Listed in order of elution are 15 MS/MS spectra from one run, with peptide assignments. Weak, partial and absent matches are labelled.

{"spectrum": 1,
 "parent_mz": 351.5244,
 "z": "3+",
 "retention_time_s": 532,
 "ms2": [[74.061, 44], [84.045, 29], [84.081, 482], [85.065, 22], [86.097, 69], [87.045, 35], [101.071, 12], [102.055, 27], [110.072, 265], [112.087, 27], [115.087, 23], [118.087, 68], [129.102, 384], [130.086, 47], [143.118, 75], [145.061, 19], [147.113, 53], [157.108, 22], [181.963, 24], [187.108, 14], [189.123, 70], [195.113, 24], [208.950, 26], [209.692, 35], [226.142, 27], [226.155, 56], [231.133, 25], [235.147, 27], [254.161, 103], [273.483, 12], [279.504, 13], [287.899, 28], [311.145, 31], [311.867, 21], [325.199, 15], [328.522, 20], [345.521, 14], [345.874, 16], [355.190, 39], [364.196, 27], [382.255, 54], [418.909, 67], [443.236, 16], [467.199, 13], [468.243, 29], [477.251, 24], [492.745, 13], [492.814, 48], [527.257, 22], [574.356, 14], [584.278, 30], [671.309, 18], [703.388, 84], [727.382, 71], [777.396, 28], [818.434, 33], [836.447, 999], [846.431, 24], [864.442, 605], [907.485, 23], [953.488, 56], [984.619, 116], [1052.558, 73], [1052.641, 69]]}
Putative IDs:
1. RPKSGGSGHAV (99%)
Modified residues: none; Molecular formula: C43H73N17O14; Precursor error: -0.9 ppm; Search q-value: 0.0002; Source protein: Proliferation marker protein Ki-67 (MKI67, P46013); Observed mass: 1051.551 Da
Peaks accounted for:
y1	118.087
y2	189.123
y6	527.257
y7	584.278
y8	671.309
b2	254.161
b3	382.255
b4^2	235.147
b8	727.382
b8^2	364.196
b9	864.442
b10^2	468.243
b4-H2O^2	226.142
b8-H2O^2	355.190
b9-H2O	846.431
a9	836.447
p-H2O^3	345.521
p	1052.558
immonium K-NH3	84.081
immonium H	110.072
immonium R-NH3	112.087

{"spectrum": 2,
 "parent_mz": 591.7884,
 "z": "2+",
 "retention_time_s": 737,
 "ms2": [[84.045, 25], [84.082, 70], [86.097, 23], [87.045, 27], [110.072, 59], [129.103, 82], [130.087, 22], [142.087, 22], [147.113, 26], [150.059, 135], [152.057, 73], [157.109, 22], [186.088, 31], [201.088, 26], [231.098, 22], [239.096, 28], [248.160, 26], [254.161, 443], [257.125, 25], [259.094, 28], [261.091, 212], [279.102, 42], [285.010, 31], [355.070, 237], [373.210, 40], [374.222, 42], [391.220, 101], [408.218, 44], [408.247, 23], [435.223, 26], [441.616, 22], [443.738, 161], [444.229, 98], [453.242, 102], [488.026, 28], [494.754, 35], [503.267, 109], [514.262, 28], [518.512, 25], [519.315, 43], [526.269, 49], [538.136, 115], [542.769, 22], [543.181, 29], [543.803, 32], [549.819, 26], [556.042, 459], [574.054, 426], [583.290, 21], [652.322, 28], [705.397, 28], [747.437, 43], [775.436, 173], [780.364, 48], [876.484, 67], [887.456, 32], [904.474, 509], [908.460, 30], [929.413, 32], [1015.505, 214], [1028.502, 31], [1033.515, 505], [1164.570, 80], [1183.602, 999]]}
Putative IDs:
1. RPHKANAEEM (99%)
Modified residues: none; Molecular formula: C48H79N17O16S; Precursor error: +0.9 ppm; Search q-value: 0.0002; Source protein: Histone deacetylase 1 (HDAC1, Q13547); Observed mass: 1181.562 Da
Peaks accounted for:
y1	150.059
y2	279.102
y8	929.413
b2	254.161
b3	391.220
b4	519.315
b7	775.436
b8	904.474
b9	1033.515
y2-H2O	261.091
b3-H2O	373.210
b8-NH3	887.456
b8-H2O^2	443.738
b8-NH3^2	444.229
b9-H2O	1015.505
a7	747.437
a8	876.484
int(AN)	186.088
int(AE)	201.088
int(EE-CO)	231.098
int(ANA)	257.125
int(EE)	259.094
immonium E-H2O	84.045
immonium K-NH3	84.082
immonium H	110.072

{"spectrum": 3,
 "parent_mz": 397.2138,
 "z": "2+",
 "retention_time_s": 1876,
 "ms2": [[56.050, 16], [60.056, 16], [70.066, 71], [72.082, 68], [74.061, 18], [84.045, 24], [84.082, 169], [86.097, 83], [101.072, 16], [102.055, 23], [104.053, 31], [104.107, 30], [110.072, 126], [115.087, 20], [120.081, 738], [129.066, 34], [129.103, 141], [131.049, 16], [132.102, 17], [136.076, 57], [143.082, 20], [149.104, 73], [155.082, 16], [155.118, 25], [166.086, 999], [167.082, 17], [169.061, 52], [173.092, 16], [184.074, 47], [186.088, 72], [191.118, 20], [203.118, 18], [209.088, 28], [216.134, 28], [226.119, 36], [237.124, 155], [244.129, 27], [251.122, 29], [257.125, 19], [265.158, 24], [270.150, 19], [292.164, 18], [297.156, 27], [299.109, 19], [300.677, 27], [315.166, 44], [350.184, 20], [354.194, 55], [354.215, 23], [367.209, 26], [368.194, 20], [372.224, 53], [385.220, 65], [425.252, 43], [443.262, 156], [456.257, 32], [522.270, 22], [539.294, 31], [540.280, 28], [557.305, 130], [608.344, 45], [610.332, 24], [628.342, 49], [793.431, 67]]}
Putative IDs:
1. GQKATAAF (95%)
Modified residues: none; Molecular formula: C35H56N10O11; Precursor error: +0.1 ppm; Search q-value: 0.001; Source protein: Tumor protein D53 (TPD52L1, Q16890); Observed mass: 792.413 Da
Peaks accounted for:
y1	166.086
y2	237.124
y6	608.344
b2	186.088
b4	385.220
b6	557.305
b7	628.342
b2-NH3	169.061
b3-NH3	297.156
b4-H2O	367.209
b4-NH3	368.194
b6-H2O	539.294
b6-NH3	540.280
b6-H2O^2	270.150
b7-H2O	610.332
int(AA-CO)	115.087
int(AA)	143.082
int(AT-H2O)	155.082
int(AT)	173.092
int(ATA-H2O)	226.119
int(ATA)	244.129
int(ATAA)	315.166
int(KATA)	372.224
immonium T	74.061
immonium Q-NH3	84.045
immonium K-NH3	84.082
immonium Q	101.072
immonium F	120.081

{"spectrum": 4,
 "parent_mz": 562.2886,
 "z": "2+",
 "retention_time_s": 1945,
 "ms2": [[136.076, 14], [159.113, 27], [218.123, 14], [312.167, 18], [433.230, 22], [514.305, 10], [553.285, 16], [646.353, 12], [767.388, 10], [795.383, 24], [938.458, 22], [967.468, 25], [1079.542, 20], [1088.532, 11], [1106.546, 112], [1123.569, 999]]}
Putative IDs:
1. RTYVGSMPGR (60%)
Observed mass: 1122.563 Da
Peaks accounted for:
y9	967.468
b7	795.383
y3-NH3	312.167
a7	767.388
p-H2O^2	553.285
p	1123.569
immonium Y	136.076

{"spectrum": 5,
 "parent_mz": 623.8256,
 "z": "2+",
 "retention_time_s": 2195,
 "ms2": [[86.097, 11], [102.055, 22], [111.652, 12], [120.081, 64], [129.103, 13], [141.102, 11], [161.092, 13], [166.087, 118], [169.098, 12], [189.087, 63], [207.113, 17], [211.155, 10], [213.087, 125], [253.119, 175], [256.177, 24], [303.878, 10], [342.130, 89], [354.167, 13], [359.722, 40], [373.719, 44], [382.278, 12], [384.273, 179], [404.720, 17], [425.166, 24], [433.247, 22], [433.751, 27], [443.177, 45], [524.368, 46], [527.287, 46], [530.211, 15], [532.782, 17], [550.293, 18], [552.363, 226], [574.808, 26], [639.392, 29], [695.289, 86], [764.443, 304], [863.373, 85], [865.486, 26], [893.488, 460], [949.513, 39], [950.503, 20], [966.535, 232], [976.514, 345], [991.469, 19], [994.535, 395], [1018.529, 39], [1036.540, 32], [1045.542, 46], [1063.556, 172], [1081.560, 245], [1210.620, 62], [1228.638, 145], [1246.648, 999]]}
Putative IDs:
1. RVKPAPDETSF (99%)
Modified residues: none; Molecular formula: C55H87N15O18; Precursor error: +1.0 ppm; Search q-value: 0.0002; Source protein: Interleukin enhancer-binding factor 2 (ILF2, Q12905); Observed mass: 1245.637 Da
Peaks accounted for:
y1	166.087
y2	253.119
y3	354.167
y6	695.289
y8	863.373
y9	991.469
b2	256.177
b3	384.273
b5	552.363
b7	764.443
b8	893.488
b9	994.535
b10	1081.560
b7-H2O^2	373.719
b9-H2O	976.514
b10-H2O	1063.556
a5	524.368
a8	865.486
a9	966.535
p	1246.648
int(PA-CO)	141.102
int(TS-CO)	161.092
int(PA)	169.098
int(TS)	189.087
int(PD)	213.087
int(PDE)	342.130
int(PDET)	443.177
int(PDETS)	530.211
immonium E	102.055
immonium F	120.081

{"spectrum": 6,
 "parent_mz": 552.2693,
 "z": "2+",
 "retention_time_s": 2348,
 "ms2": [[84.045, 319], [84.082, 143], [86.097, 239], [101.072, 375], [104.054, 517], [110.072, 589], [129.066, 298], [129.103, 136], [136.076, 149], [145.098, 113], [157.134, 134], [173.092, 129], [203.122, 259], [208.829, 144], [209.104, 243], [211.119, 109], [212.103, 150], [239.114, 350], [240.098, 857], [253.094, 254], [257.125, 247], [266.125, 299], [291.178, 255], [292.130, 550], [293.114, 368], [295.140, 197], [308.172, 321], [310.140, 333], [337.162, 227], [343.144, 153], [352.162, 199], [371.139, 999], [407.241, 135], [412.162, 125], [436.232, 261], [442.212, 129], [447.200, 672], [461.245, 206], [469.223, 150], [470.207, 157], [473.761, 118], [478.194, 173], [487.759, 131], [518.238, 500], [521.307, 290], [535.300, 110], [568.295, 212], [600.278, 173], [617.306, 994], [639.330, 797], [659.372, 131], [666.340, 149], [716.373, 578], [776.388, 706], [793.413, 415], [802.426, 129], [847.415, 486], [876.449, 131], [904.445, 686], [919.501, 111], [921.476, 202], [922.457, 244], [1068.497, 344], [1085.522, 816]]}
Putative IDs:
1. QQMVVAHQY (99%)
Modified residues: none; Molecular formula: C48H74N14O14S; Precursor error: +1.0 ppm; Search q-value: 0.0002; Source protein: Tensin-3 (TNS3, Q68CZ2); Observed mass: 1102.524 Da
Peaks accounted for:
y2	310.140
y3	447.200
y4	518.238
y5	617.306
y6	716.373
y7	847.415
b2	257.125
b8	922.457
y2-H2O	292.130
y2-NH3	293.114
y5-NH3	600.278
b2-H2O	239.114
b2-NH3	240.098
b3-NH3	371.139
b4-H2O	469.223
b4-NH3	470.207
b5-H2O	568.295
b6-H2O	639.330
b7-H2O	776.388
b8-H2O	904.445
a1	101.072
int(AH)	209.104
int(HQ)	266.125
int(VAH)	308.172
int(AHQ)	337.162
int(VVAH)	407.241
int(VAHQ)	436.232
immonium Q-NH3	84.045
immonium M	104.054
immonium H	110.072
immonium Y	136.076

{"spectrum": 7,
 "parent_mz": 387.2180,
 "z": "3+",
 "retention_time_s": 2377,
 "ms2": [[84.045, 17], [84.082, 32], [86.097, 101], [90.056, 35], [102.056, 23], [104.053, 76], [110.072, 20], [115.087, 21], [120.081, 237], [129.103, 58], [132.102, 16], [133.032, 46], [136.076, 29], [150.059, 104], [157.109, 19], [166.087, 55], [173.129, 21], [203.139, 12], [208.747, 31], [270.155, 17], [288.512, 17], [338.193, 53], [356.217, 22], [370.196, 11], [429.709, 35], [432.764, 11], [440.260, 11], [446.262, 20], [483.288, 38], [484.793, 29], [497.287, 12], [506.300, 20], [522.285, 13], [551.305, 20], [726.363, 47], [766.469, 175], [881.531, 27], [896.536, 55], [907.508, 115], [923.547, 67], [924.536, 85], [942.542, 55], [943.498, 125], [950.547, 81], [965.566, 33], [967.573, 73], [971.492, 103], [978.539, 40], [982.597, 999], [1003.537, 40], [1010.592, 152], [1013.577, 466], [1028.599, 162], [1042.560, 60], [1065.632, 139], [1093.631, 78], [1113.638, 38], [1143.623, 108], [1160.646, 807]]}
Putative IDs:
1. RPERVKPFM (99%)
Modified residues: none; Molecular formula: C52H86N16O12S; Precursor error: -0.9 ppm; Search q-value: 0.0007; Source protein: Translationally-controlled tumor protein (TPT1, P13693); Observed mass: 1158.632 Da
Peaks accounted for:
y1	150.059
y8	1003.537
b4^2	270.155
b6	766.469
b8	1010.592
b4-NH3	522.285
b8-NH3^2	497.287
a8	982.597
immonium E-H2O	84.045
immonium K-NH3	84.082
immonium E	102.056
immonium M	104.053
immonium F	120.081

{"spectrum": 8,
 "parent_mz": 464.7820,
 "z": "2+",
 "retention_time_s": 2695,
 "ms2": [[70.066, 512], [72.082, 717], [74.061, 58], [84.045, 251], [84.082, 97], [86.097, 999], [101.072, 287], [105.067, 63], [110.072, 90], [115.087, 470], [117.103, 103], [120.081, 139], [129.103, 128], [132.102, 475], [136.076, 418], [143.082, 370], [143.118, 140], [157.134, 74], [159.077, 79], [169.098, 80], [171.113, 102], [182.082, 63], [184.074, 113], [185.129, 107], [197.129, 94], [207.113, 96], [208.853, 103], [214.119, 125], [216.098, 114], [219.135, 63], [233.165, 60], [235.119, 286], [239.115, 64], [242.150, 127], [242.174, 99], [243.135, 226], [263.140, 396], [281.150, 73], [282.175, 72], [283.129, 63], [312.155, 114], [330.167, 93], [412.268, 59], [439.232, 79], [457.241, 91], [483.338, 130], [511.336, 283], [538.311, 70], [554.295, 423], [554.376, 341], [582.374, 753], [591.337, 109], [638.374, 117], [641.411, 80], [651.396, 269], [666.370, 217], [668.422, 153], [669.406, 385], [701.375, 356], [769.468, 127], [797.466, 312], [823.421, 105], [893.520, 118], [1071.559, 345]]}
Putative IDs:
1. LARAVASQL (99%)
Modified residues: none; Molecular formula: C40H73N13O12; Precursor error: -0.8 ppm; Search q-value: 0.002; Source protein: 26S proteasome regulatory subunit 10B (PSMC6, P62333); Observed mass: 927.549 Da
Peaks accounted for:
y1	132.102
b2	185.129
b4	412.268
b5	511.336
b6	582.374
b7	669.406
b8	797.466
y2-H2O	242.150
y2-NH3	243.135
y3-NH3	330.167
b7-H2O	651.396
a2	157.134
a5	483.338
a6	554.376
a7	641.411
a8	769.468
immonium V	72.082
immonium Q-NH3	84.045
immonium L/I	86.097
immonium Q	101.072

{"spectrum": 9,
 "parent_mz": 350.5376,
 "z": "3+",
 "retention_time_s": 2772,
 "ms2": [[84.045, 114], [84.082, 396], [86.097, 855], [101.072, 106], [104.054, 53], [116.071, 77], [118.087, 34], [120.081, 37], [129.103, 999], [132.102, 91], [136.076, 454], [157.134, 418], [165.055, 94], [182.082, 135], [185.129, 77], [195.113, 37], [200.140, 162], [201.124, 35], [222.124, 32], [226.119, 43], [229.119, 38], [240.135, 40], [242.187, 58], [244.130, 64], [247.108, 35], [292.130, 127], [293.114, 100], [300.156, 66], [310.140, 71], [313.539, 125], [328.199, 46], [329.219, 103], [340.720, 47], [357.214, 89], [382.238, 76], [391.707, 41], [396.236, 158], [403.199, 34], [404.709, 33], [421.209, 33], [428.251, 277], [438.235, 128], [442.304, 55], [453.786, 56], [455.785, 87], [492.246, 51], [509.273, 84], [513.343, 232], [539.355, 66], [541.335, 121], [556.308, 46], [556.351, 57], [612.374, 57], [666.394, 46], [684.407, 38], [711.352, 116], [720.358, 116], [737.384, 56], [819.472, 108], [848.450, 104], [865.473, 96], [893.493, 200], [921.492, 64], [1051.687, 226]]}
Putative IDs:
1. ALKDLAKQY (99%)
Modified residues: none; Molecular formula: C48H80N12O14; Precursor error: -0.7 ppm; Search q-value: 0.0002; Source protein: NEDD8 ultimate buster 1 (NUB1, Q9Y5A7); Observed mass: 1048.591 Da
Peaks accounted for:
y1	182.082
y2	310.140
y3	438.235
y4	509.273
y6	737.384
y7	865.473
b2	185.129
b4	428.251
b5	541.335
b6	612.374
y2-H2O	292.130
y2-NH3	293.114
y3-NH3	421.209
y4-NH3	492.246
y6-NH3	720.358
y7-NH3	848.450
a2	157.134
a5	513.343
int(DLA)	300.156
int(AKQ)	328.199
int(LKD)	357.214
immonium Q-NH3	84.045
immonium K-NH3	84.082
immonium L/I	86.097
immonium Q	101.072
immonium Y	136.076

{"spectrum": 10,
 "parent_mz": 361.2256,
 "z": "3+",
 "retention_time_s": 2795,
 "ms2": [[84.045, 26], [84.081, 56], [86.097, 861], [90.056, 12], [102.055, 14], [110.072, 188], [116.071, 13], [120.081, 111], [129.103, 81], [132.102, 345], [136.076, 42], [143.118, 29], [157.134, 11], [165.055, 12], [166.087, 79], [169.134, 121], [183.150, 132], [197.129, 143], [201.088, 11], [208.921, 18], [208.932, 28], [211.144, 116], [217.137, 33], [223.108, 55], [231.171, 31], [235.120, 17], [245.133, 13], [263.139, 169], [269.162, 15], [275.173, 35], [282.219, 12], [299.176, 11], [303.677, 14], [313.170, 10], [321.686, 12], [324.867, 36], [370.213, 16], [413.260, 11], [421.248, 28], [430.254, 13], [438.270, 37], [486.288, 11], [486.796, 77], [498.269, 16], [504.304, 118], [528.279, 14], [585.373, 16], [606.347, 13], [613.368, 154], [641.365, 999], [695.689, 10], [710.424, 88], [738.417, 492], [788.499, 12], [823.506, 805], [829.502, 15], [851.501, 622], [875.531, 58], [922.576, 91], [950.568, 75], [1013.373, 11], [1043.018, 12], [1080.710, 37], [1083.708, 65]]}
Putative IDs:
1. LPRHHPLVL (95%)
Modified residues: none; Molecular formula: C51H84N16O10; Precursor error: -0.6 ppm; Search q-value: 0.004; Source protein: Lysine-specific demethylase 4A (KDM4A, O75164); Observed mass: 1080.655 Da
Peaks accounted for:
y1	132.102
y2	231.171
b2	211.144
b4	504.304
b5	641.365
b6	738.417
b7	851.501
b8	950.568
a2	183.150
a5	613.368
a6	710.424
a7	823.506
a8	922.576
int(HP)	235.120
int(PRHH)	528.279
immonium L/I	86.097
immonium H	110.072

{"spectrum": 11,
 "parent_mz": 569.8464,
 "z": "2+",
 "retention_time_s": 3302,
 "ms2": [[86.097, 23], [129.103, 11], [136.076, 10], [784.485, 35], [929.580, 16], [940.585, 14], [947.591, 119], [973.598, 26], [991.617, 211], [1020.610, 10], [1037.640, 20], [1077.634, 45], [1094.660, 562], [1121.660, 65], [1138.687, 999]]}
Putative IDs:
1. TPRHIIVRF (90%)
Modified residues: none; Molecular formula: C53H87N17O11; Precursor error: +1.0 ppm; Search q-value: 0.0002; Source protein: LINE-1 retrotransposable element ORF1 protein (L1RE1, Q9UN81); Observed mass: 1137.678 Da
Peaks accounted for:
y6	784.485
y7	940.585
y8	1037.640
b8	973.598
y8-NH3	1020.610
p	1138.687
immonium L/I	86.097

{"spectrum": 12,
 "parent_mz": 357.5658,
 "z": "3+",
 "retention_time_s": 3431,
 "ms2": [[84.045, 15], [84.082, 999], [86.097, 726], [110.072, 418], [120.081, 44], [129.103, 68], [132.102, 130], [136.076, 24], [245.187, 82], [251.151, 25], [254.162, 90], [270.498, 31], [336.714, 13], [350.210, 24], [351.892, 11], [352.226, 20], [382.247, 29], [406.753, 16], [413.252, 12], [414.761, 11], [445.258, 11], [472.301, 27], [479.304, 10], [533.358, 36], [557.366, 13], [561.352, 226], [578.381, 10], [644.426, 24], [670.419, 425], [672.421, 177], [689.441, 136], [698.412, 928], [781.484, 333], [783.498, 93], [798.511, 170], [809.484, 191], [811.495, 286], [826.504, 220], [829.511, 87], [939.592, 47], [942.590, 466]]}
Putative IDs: unidentified
Observed mass: 1069.676 Da

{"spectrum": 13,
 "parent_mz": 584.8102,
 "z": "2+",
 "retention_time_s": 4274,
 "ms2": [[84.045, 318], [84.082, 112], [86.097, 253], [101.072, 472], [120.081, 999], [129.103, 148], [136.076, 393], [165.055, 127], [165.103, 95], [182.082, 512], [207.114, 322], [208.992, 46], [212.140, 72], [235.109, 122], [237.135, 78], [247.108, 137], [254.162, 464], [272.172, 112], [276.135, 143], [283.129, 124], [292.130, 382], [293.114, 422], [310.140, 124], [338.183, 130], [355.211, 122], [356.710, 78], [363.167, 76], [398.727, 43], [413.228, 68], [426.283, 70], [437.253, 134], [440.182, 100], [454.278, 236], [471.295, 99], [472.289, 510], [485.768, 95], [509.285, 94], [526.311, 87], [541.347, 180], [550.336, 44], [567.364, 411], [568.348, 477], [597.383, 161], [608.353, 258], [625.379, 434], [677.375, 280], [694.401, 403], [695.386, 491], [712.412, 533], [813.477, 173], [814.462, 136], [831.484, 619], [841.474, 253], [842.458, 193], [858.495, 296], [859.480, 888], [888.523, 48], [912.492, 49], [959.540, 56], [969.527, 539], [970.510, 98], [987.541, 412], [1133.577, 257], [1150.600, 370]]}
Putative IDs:
1. QQRLVSFQY (99%)
Modified residues: none; Molecular formula: C53H81N15O15; Precursor error: +1.9 ppm; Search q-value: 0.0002; Source protein: Cytochrome P450 4B1 (CYP4B1, P13584); Observed mass: 1167.606 Da
Peaks accounted for:
y1	182.082
y2	310.140
y7	912.492
b3	413.228
b4	526.311
b5	625.379
b6	712.412
b6^2	356.710
b7	859.480
b8	987.541
y2-H2O	292.130
y2-NH3	293.114
y3-NH3	440.182
b4-NH3	509.285
b5-NH3	608.353
b6-H2O	694.401
b6-NH3	695.386
b7-H2O	841.474
b7-NH3	842.458
b8-H2O	969.527
b8-NH3	970.510
a1	101.072
a5	597.383
a7	831.484
a8	959.540
int(SF-CO)	207.114
int(SF)	235.109
int(FQ)	276.135
int(SFQ)	363.167
immonium Q-NH3	84.045
immonium L/I	86.097
immonium F	120.081
immonium Y	136.076

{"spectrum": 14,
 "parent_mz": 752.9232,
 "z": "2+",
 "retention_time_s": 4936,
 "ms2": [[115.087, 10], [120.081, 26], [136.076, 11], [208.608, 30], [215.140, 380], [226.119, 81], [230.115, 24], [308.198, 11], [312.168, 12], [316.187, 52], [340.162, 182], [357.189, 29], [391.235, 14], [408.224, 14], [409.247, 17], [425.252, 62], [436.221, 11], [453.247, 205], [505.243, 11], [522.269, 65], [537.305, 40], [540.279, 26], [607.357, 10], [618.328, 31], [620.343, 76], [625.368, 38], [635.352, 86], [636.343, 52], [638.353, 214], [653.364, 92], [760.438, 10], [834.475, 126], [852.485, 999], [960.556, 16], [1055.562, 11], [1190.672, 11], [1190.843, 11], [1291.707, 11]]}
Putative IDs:
1. SLPQNIPPLTQTPV (90%)
Modified residues: none; Molecular formula: C68H113N17O21; Precursor error: +1.4 ppm; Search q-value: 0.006; Source protein: Beta-casein (CSN2, P02666); Observed mass: 1503.832 Da
Peaks accounted for:
y2	215.140
y3	316.187
y8	852.485
b5	540.279
b6	653.364
b9	960.556
y8-H2O	834.475
b4-H2O	408.224
b5-H2O	522.269
b6-H2O	635.352
b6-NH3	636.343
a6	625.368
int(PQ)	226.119
int(TQ)	230.115
int(IPP)	308.198
int(PQN)	340.162
int(PPLT)	409.247
int(LPQN)	453.247
int(PPLTQ)	537.305
int(PPLTQT)	638.353

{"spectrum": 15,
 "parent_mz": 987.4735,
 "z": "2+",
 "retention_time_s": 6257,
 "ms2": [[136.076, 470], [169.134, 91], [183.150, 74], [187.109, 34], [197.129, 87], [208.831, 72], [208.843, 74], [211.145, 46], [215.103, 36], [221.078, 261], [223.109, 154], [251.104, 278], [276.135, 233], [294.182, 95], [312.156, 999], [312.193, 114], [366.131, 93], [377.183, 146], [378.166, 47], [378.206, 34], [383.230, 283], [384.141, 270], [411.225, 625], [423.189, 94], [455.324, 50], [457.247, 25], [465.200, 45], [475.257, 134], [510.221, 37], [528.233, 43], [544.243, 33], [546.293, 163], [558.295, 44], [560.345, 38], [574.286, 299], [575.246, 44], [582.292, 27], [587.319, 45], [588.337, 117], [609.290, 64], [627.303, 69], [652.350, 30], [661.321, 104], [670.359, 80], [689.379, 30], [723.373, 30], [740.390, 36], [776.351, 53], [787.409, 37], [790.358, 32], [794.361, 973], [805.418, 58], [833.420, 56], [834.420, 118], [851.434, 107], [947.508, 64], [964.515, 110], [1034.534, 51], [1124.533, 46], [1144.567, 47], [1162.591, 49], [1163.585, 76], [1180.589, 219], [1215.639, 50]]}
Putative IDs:
1. FQTPITYLSEPVDVYSD (99%)
Modified residues: none; Molecular formula: C91H132N18O31; Precursor error: +0.9 ppm; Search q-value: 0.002; Source protein: Transcription elongation factor 1 homolog (ELOF1, P60002); Observed mass: 1972.932 Da
Peaks accounted for:
y2	221.078
y3	384.141
y7	794.361
b2	276.135
b3	377.183
b5	587.319
b7	851.434
b8	964.515
b10	1180.589
y3-H2O	366.131
y4-H2O	465.200
y7-H2O	776.351
b6-H2O	670.359
b7-H2O	833.420
b10-H2O	1162.591
int(PV-CO)	169.134
int(PI-CO)	183.150
int(VD-CO)	187.109
int(PV)	197.129
int(PI)	211.145
int(VD)	215.103
int(YS-CO)	223.109
int(YS)	251.104
int(TPI-H2O)	294.182
int(PVD)	312.156
int(TPI)	312.193
int(DVY)	378.166
int(ITY)	378.206
int(PVDV)	411.225
int(PITY)	475.257
int(PVDVY)	574.286
int(PITYL)	588.337
int(PVDVYS)	661.321
immonium Y	136.076

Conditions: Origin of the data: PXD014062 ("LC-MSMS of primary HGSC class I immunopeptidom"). Sample source (organism): Homo sapiens. Conditions of this sample: material: ovarian tumor tissue; clinical group: high-grade serous ovarian carcinoma; extract: MHC class I immunoprecipitated peptides (W6/32). The peptides were measured without protease digestion. The mass spectrometer was Q Exactive HF.